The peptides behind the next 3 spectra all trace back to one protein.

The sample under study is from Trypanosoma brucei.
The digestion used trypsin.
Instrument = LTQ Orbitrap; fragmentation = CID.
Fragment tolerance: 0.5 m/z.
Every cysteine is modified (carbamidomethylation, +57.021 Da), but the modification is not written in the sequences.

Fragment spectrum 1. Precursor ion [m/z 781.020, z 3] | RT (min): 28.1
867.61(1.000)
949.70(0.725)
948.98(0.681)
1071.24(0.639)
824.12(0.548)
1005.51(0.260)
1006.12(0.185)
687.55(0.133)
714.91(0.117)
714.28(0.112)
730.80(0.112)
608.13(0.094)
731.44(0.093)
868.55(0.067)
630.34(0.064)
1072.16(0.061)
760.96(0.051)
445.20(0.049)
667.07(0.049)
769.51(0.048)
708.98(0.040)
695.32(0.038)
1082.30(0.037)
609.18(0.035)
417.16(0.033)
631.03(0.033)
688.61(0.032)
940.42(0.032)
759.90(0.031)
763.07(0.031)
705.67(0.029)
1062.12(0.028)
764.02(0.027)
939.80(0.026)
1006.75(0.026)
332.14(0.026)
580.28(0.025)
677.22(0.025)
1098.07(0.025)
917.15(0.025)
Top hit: AEMLYSGESNPDEKYYM(ox)GIK (confidence 99%)
Assignments: 630.34 (y10²⁺), 687.55 (y11²⁺), 730.80 (y12²⁺), 824.12 (y14²⁺), 867.61 (y15²⁺), 948.98 (y16²⁺), 1005.51 (y17²⁺), 1071.24 (y18²⁺), 714.28 (y18³⁺), 332.14 (b3), 445.20 (b4), 608.13 (b5), 695.32 (b6), 1082.30 (b10), 1098.07 (b19²⁺), 677.22 (b6-H2O), 417.16 (a4)

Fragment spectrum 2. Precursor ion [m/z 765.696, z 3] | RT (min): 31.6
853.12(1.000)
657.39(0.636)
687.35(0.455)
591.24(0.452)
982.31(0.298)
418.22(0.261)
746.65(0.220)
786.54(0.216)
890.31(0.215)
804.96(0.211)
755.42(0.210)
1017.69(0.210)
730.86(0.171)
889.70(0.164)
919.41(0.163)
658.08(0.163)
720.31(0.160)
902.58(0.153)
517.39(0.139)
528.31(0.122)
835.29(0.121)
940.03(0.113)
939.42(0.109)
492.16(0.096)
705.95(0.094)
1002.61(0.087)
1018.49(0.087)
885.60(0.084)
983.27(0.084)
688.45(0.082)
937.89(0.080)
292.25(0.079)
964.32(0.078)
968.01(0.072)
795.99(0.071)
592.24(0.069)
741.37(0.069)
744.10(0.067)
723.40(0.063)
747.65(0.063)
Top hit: YQEAVEDM(ox)PCGNVVGLVGVDK (confidence 99%)
Assignments: 418.22 (y4), 517.39 (y5), 687.35 (y7), 786.54 (y8), 885.60 (y9), 657.39 (y13²⁺), 730.86 (y14²⁺), 853.12 (y16²⁺), 902.58 (y17²⁺), 937.89 (y18²⁺), 1002.61 (y19²⁺), 292.25 (b2), 492.16 (b4), 591.24 (b5), 720.31 (b6), 835.29 (b7), 982.31 (b8), 705.95 (b12²⁺), 755.42 (b13²⁺), 804.96 (b14²⁺), 890.31 (b16²⁺), 939.42 (b17²⁺), 968.01 (b18²⁺), 1017.69 (b19²⁺), 964.32 (b8-H2O), 795.99 (b14-H2O²⁺), 592.24 (b5 13C), 688.45 (y7 13C), 983.27 (b8 13C)

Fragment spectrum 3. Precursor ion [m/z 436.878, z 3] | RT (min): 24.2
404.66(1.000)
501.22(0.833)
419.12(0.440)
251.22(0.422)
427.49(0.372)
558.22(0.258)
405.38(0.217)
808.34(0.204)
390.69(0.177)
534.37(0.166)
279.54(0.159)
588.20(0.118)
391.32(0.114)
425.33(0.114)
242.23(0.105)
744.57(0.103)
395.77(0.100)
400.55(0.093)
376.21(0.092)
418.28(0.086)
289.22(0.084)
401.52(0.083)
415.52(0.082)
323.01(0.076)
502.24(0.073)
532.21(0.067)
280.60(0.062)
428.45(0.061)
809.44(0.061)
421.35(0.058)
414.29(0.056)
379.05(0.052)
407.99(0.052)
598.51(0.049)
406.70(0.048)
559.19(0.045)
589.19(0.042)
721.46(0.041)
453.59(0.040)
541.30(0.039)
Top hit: KIWCYGPDNR (confidence 99%)
Assignments: 289.22 (y2), 501.22 (y4), 251.22 (y4²⁺), 558.22 (y5), 279.54 (y5²⁺), 721.46 (y6), 534.37 (y8²⁺), 242.23 (b2), 588.20 (b4), 376.21 (b5²⁺), 808.34 (b6), 404.66 (b6²⁺), 395.77 (b6-H2O²⁺), 502.24 (y4 13C), 559.19 (y5 13C), 589.19 (b4 13C), 809.44 (b6 13C)

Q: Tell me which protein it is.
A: Elongation factor 2 (Tb10.70.2650, Q38BE4).

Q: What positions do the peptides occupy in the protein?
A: AEMLYSGESNPDEKYYMGIK (351-370), YQEAVEDMPCGNVVGLVGVDK (442-462), KIWCYGPDNR (636-645).

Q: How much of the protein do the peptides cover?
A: Coverage: 51 of 846 residues, 6%.